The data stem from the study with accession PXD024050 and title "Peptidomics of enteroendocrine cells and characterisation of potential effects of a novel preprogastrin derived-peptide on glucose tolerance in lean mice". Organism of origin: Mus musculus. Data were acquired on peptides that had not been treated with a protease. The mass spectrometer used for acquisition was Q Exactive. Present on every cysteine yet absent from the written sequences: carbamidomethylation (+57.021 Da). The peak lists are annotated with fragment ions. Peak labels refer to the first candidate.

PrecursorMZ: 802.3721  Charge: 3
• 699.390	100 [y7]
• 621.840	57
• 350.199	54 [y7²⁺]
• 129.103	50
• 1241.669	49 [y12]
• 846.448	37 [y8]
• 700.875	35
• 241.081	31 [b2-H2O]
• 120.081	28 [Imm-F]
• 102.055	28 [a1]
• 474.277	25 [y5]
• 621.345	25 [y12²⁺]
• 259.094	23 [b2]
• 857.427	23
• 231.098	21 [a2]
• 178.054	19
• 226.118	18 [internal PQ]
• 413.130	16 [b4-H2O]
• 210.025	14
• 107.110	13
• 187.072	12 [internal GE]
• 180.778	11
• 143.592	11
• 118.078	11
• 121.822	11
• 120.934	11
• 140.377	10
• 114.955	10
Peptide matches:
1. EEDGEEAM(ox)VGTPQGLFPQGGKGR 0.60
Precursor neutral mass: 2404.094 Da